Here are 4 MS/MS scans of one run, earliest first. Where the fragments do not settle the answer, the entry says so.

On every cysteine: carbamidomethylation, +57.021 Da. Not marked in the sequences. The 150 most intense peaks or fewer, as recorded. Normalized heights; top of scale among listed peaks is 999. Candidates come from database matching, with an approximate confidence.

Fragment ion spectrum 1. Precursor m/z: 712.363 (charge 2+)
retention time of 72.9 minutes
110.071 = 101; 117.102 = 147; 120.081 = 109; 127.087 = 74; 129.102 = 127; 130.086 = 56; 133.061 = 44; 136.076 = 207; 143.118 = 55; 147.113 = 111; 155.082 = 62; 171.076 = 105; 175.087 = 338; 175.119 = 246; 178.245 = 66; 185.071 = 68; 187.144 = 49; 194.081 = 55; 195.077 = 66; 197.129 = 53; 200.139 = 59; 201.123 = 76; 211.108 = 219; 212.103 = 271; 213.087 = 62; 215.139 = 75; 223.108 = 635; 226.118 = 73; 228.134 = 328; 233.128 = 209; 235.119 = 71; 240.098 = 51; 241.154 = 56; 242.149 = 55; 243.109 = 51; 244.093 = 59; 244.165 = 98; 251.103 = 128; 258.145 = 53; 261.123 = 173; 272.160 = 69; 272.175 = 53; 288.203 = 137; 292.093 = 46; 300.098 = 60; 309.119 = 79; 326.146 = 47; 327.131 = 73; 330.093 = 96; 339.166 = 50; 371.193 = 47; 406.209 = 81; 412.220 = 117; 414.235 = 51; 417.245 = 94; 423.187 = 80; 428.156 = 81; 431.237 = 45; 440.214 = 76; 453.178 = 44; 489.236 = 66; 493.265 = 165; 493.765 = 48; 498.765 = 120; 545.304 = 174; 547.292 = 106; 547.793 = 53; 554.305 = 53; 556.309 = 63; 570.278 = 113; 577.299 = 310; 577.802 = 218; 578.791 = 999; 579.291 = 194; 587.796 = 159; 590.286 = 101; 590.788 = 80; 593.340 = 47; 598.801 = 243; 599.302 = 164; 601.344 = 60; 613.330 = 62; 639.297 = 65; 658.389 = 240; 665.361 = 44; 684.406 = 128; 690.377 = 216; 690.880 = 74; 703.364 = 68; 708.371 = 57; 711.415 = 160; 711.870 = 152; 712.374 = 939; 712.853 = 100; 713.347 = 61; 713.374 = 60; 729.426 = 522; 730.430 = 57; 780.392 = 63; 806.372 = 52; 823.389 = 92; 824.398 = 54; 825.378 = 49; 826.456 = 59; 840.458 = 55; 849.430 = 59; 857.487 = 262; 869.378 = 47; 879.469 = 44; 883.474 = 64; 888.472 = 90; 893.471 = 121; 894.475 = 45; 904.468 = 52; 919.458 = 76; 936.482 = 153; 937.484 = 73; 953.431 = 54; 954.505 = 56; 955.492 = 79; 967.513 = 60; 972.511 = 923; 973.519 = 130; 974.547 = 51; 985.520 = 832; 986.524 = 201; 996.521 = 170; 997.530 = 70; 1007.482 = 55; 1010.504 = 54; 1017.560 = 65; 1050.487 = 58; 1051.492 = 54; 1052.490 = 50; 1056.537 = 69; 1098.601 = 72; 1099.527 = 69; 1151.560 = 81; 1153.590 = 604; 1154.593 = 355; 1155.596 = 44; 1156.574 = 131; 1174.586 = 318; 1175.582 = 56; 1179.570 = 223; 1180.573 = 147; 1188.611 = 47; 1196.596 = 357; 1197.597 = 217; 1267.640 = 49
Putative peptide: VQPYLDDFQK[+43.0058]K, good
Modifications: carbamylation on K10; Formula: C65H98N16O20; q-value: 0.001; Organism: Homo sapiens; Measured neutral mass: 1422.711 Da
Fragment annotation: 1196.596 y9, 228.134 b2, 598.801 y9++, 1179.570 y9-NH3, 211.108 b2-NH3, 1197.597 y9 isotope, 136.076 Imm-Y, 599.302 y9++ isotope, 936.482 y7, 1180.573 y9-NH3 isotope, 129.102 y1-H2O, 147.113 y1, 120.081 Imm-F, 590.286 y9-NH3++, 823.389 y6, 590.788 y9-NH3++ isotope, 919.458 y7-NH3, 937.484 y7 isotope, 1099.527 y8, 703.364 precursor-H2O++, 601.344 b5, 200.139 a2, 708.371 y5, 130.086 y1-NH3, 824.398 y6 isotope, 806.372 y6-NH3, 593.340 y4

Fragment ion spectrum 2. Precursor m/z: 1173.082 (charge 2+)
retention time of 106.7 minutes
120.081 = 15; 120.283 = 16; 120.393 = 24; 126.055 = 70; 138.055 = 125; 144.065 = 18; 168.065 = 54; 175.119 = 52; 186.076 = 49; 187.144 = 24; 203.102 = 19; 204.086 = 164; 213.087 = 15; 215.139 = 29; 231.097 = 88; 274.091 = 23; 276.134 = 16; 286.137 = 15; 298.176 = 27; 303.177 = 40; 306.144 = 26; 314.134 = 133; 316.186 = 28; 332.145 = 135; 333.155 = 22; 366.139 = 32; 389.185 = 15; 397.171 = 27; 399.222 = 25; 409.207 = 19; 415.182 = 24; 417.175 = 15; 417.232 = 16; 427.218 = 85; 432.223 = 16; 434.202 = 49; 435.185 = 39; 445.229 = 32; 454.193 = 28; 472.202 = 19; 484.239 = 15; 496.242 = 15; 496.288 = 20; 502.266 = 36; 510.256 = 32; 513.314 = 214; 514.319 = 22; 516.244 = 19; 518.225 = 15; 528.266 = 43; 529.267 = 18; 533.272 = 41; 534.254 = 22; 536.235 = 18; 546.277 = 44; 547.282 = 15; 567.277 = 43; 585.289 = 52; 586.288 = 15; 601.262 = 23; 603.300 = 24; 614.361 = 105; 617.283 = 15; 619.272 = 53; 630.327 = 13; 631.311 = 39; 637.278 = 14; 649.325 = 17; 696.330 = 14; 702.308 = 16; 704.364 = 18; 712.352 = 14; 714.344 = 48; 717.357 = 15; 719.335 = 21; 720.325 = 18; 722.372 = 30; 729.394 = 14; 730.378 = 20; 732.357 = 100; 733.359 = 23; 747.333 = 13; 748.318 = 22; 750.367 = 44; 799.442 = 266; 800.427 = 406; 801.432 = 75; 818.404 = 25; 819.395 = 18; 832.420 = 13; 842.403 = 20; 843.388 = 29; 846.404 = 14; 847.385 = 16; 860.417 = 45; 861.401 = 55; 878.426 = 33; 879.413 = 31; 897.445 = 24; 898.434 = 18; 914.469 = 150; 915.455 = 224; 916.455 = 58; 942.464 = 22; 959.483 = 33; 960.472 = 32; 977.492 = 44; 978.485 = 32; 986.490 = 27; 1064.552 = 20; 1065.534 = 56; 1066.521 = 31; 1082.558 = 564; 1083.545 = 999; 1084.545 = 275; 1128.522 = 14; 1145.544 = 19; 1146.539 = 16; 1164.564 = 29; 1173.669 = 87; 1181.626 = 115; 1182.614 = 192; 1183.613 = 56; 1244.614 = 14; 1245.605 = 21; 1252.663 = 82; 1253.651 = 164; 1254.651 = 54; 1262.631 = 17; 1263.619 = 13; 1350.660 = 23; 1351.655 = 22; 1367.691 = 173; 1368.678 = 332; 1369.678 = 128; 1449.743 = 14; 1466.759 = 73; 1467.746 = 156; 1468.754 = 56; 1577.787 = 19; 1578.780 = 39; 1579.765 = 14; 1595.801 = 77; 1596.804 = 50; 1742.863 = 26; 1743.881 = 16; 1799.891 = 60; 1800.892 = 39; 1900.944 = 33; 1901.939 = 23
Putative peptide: TETITGFQVDAVPAN[+0.9840]GQ[+0.9840]TPIQR, firm
Modifications: deamidation on N15 and deamidation on Q17; Formula: C101H161N27O37; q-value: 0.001; Organism: Homo sapiens; Measured neutral mass: 2344.149 Da
Fragment annotation: 1083.545 y10, 800.427 y7, 1368.678 y13, 1084.545 y10 isotope, 915.455 y8, 513.314 y4, 1182.614 y11, 1253.651 y12, 1467.746 y14, 332.145 b3, 314.134 b3-H2O, 1369.678 y13 isotope, 614.361 y5, 732.357 b7-H2O, 231.097 b2, 427.218 b4-H2O, 1595.801 y15, 801.432 y7 isotope, 1799.891 y17, 916.455 y8 isotope, 1183.613 y11 isotope, 1468.754 y14 isotope, 1065.534 y10-H2O, 861.401 b8-NH3, 1254.651 y12 isotope, 175.119 y1, 585.289 b6-H2O, 1596.804 y15 isotope, 434.202 internal-TGFQ, 860.417 b8-H2O, 750.367 b7, 546.277 b5, 977.492 b9, 528.266 b5-H2O, 303.177 y2, 1800.892 y17 isotope, 1578.780 y15-NH3, 878.426 b8, 959.483 b9-H2O, 1900.944 y18, 445.229 b4, 960.472 b9-NH3, 1066.521 y10-NH3, 722.372 a7, 1164.564 precursor-NH3++, 215.139 internal-TI, 316.186 internal-TIT, 986.490 y9, 298.176 internal-TIT-H2O, 1742.863 y16, 306.144 internal-TGF, 603.300 b6, 187.144 internal-TI-CO, 897.445 y8-H2O, 1901.939 y18 isotope, 733.359 b7-H2O isotope, 1350.660 y13-H2O, 514.319 y4 isotope, 1351.655 y13-H2O isotope, 942.464 y18-NH3++, 333.155 internal-GFQ, 1245.605 b12-NH3, 496.288 y4-NH3, 1577.787 y15-H2O, 1145.544 b11-H2O, 203.102 a2, 529.267 b5-H2O isotope, 898.434 y8-NH3, 1262.631 b12, 417.232 a4, 1743.881 y16 isotope, 432.223 internal-GFQV, 1146.539 b11-H2O isotope, 276.134 internal-FQ, 547.282 b5 isotope, 586.288 b6-H2O isotope, 213.087 b2-H2O, 120.081 Imm-F, 1449.743 y14-H2O, 1244.614 b12-H2O

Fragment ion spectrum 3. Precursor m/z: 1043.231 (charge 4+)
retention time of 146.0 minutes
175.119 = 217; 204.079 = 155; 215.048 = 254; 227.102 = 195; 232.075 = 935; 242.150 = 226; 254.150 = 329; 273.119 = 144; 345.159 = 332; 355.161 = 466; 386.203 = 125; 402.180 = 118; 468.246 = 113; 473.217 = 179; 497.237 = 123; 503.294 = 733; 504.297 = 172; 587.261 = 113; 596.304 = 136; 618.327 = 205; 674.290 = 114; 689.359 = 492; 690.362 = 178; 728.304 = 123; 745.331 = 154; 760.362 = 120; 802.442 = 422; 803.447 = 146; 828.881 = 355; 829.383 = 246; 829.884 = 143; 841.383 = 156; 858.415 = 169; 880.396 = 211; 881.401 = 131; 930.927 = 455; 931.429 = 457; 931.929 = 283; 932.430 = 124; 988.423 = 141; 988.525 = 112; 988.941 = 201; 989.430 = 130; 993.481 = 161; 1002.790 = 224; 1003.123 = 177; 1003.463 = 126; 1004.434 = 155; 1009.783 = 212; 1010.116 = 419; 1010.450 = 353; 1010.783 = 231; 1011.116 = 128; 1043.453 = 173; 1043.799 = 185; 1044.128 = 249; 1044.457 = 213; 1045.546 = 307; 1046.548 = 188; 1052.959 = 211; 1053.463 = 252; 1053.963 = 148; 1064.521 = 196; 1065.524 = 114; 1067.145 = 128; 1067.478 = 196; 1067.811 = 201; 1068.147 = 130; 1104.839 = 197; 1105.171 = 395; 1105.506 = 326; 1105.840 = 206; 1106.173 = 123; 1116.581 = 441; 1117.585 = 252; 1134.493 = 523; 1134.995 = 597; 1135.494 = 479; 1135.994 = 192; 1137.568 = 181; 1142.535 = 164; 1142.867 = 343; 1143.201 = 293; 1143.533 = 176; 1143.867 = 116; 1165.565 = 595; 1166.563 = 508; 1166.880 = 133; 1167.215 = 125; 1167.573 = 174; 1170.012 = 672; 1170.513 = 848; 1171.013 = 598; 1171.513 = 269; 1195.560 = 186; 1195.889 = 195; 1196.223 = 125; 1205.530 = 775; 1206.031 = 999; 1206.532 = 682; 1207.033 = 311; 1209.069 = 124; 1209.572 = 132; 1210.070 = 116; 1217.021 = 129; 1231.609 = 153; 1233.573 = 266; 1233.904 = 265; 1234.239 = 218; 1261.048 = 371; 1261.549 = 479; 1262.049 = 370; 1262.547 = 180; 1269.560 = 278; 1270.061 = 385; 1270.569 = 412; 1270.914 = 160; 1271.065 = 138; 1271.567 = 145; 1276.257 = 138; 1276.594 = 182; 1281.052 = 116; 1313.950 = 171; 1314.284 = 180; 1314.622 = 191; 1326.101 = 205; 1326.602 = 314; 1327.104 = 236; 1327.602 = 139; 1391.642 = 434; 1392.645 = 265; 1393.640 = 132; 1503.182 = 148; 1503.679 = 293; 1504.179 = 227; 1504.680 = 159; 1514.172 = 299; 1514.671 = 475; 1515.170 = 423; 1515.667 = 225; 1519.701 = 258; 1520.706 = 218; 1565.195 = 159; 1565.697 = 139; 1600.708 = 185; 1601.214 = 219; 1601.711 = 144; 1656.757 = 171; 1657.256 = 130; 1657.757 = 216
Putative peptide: unknown
Measured neutral mass: 4168.895 Da

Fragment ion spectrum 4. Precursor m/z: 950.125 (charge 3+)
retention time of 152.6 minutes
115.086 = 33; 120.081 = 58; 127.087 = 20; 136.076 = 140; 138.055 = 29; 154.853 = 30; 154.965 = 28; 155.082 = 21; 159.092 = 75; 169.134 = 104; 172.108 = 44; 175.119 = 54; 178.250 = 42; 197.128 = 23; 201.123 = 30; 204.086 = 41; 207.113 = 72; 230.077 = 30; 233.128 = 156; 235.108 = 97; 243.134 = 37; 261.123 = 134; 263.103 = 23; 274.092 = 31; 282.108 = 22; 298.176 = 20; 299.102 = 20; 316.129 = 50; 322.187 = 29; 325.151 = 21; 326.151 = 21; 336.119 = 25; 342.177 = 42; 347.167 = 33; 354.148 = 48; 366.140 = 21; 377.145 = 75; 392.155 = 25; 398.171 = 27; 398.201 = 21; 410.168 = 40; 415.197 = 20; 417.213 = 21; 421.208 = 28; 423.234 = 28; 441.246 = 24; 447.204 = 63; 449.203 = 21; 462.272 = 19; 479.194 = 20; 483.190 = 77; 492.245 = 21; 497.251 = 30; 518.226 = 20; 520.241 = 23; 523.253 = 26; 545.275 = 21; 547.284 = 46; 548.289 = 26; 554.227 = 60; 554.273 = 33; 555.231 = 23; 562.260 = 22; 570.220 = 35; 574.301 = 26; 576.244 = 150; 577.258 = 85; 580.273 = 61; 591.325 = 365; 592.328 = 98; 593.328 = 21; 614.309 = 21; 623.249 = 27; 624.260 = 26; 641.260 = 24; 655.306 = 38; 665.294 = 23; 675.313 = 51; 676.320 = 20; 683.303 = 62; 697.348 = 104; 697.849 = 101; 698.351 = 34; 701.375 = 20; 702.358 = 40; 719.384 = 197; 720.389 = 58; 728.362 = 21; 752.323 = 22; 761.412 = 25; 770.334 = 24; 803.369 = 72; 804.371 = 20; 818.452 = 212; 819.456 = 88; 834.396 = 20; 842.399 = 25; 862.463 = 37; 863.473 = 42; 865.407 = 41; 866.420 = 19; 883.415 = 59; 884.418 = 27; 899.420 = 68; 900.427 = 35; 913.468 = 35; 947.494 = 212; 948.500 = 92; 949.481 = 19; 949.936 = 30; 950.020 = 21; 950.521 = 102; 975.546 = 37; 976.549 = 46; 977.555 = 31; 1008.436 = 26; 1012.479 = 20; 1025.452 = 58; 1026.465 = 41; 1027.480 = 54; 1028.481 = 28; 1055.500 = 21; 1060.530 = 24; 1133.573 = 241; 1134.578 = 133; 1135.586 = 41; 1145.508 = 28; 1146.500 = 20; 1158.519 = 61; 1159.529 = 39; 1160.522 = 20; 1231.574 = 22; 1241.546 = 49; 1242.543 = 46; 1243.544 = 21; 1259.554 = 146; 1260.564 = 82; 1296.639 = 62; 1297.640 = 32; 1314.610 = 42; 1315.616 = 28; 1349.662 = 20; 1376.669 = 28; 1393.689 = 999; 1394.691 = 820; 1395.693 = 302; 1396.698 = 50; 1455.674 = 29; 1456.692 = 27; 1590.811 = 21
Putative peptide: AYYN[+0.9840]GISLFN[+0.9840]NPVPYWEVQPATFR, fair or AYYN[+0.9840]GISLFNN[+0.9840]PVPYWEVQPATFR, speculative
The fragments leave the site open.
Organism: Homo sapiens; Measured neutral mass: 2847.353 Da
Fragment annotation for the first candidate: 1393.689 y11, 1394.691 y11 isotope, 591.325 y5, 1395.693 y11 2nd isotope, 1133.573 y9, 947.494 y8, 818.452 y7, 719.384 y6, 233.128 internal-PY-CO, 576.244 internal-PYWE, 1259.554 b11, 136.076 Imm-Y, 261.123 internal-PY, 1134.578 y9 isotope, 697.348 y11++, 169.134 internal-PV-CO, 697.849 y11++ isotope, 592.328 y5 isotope, 235.108 b2, 948.500 y8 isotope, 819.456 y7 isotope, 1260.564 b11 isotope, 159.092 Imm-W, 377.145 internal-FN[+0.9840]N, 207.113 a2, 803.369 internal-PYWEVQ, 447.204 internal-PYW, 683.303 b6, 1296.639 y10, 883.415 b8, 720.389 y6 isotope, 120.081 Imm-F, 175.119 y1, 675.313 internal-PYWEV, 316.129 internal-WE, 1396.698 y11 3rd isotope, 1241.546 b11-H2O, 1242.543 b11-H2O isotope, 865.407 b8-H2O, 1135.586 y9 2nd isotope, 702.358 y6-NH3, 655.306 a6, 570.220 b5, 698.351 y11++ 2nd isotope, 1297.640 y10 isotope, 230.077 internal-N[+0.9840]N, 201.123 internal-IS, 322.187 y2, 1455.674 b13, 1145.508 b10, 423.234 y3, 1376.669 y11-NH3, 884.418 b8 isotope, 398.171 b3, 574.301 y5-NH3, 336.119 internal-YN[+0.9840]G, 770.334 b7, 197.128 internal-PV, 263.103 internal-FN[+0.9840], 665.294 b6-H2O, 752.323 b7-H2O, 593.328 y5 2nd isotope, 449.203 internal-YN[+0.9840]GI, 1243.544 b11-H2O 2nd isotope, 398.201 internal-QPAT, 417.213 internal-PATF, 1012.479 b9-H2O, 804.371 internal-PYWEVQ isotope, 701.375 y6-H2O, 676.320 internal-PYWEV isotope, 415.197 internal-WEV, 479.194 internal-YWE

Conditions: Sample species: Homo sapiens. Sample details: material: intervertebral disc; extract: 4M guanidine hydrochloride extract, tryptic peptides; fraction: high pH reversed-phase fraction 2. Cleaved with trypsin. Acquisition details: instrument Orbitrap Fusion Lumos, fragmentation HCD.